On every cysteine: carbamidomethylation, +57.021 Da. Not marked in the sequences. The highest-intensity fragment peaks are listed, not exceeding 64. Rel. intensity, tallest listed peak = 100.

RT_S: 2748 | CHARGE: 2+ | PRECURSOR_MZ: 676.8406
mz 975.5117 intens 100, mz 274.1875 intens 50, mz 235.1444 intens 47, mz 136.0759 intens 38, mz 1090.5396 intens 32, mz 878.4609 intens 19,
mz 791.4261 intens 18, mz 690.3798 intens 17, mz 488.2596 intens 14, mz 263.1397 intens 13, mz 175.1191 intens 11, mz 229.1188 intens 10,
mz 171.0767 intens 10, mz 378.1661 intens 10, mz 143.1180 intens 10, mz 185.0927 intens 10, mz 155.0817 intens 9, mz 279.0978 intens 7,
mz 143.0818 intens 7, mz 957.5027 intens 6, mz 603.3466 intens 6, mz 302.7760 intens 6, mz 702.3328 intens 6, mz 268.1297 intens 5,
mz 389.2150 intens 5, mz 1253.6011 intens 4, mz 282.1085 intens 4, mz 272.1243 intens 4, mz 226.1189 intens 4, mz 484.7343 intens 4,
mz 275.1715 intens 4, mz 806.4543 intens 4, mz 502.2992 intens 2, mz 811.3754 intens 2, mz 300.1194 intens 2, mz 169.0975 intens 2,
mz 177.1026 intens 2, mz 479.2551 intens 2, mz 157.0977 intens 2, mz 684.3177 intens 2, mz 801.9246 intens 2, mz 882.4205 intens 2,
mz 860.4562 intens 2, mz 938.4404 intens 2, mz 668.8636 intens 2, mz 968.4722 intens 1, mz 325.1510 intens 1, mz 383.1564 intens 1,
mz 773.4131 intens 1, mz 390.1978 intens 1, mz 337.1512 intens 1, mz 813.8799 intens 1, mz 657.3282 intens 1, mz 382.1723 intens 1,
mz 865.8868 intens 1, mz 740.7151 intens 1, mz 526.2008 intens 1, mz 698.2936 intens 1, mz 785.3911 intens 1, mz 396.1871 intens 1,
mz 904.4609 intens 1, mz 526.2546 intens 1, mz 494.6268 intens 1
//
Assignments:
  175.1191 y1+ +R
  274.1875 y2+ +V
  389.2150 y3+ +N[Deamidated]
  502.2992 y4+ +L
  603.3466 y5+ +T
  690.3798 y6+ +S
  791.4261 y7+ +T
  878.4609 y8+ +S
  975.5117 y9+ +P
  488.2596 y9++
  1090.5396 y10+ +D
  1253.6011 y11+ +Y
  263.1397 b2+ +VY
  378.1661 b3+ +D
  773.4131 y7-H2O+
  860.4562 y8-H2O+
  957.5027 y9-H2O+
  479.2551 y9-H2O++
  235.1444 a2+
  157.0977 internal PS-CO
  185.0927 internal PS
  229.1188 internal LN[Deamidated]
  279.0978 internal YD
  282.1085 internal DPS-H2O
  300.1194 internal DPS
  136.0759 imm(Y)
Assignment: VYDPSTSTLN[Deamidated]VR
Conf.: 98%
Also possible: none
PTMs: deamidation on N10 | Molecular formula: C58H93N15O22 | Theoretical neutral mass: 1351.6620 Da | Bond coverage: 11 of 11 | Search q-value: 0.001 | Protein match: Collagen alpha-1(XII) chain (COL12A1, Q99715) | Location: 1852-1863 | Order not fixed by the main ion series: none

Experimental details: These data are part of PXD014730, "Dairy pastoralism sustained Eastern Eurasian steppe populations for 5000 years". The sample was prepared from Homo sapiens. Recorded for this sample: material: dental calculus; extract: demineralized, SP3 protein extraction. Enzyme: trypsin. These spectra were measured on Q Exactive.